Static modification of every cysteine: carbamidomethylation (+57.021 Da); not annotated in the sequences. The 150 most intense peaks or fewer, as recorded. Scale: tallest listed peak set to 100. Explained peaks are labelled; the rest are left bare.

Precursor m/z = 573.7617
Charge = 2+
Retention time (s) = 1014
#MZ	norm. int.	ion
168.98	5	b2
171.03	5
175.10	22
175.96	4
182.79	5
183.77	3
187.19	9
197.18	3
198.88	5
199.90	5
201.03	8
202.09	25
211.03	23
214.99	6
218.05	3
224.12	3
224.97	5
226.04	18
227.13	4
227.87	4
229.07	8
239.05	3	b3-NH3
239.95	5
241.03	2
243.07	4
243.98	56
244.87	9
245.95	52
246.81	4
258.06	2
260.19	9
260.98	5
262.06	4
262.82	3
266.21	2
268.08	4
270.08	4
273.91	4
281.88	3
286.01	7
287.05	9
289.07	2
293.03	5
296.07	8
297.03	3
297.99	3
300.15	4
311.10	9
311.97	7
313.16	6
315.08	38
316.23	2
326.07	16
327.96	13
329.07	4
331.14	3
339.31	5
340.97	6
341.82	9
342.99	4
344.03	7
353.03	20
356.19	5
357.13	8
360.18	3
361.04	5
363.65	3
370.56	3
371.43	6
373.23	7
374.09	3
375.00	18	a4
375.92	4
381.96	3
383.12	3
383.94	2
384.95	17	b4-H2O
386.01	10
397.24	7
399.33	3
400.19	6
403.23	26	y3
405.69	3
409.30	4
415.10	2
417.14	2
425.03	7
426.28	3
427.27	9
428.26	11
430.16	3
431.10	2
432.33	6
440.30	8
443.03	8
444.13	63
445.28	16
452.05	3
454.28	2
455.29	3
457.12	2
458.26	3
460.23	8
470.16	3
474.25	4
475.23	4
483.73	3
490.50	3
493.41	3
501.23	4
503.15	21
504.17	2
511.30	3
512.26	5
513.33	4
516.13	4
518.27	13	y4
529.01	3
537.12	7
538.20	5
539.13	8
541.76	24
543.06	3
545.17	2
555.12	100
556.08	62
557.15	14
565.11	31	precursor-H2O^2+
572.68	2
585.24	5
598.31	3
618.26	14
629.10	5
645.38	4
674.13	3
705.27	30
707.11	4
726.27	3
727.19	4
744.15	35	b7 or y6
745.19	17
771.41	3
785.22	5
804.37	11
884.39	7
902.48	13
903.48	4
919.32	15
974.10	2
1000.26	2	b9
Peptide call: [-17.0265]-QGSM[+15.9949]PEDQKK, probability 85% or other, probability 15%
Modified residues: cyclisation to pyroglutamate on the N-terminus and oxidation on M4 | Chemical formula: C46H75N13O19S | Monoisotopic mass: 1145.5023 Da | Matched intensity: 11% | Source protein: Periplasmic chaperone PpiD (ppiD, P0ADY1) | Location: 577-586 | Protein's organism: Escherichia coli | Residues the ladder does not order: Q1-G2, S3-E6, Q8-K9

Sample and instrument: The sample originates from Escherichia coli. The sample: material: cells. Enzyme used for proteolysis: trypsin. Note that the data were acquired on LTQ Orbitrap Elite with CID fragmentation. Fragments were measured at unit resolution, so match them within 0.5 m/z.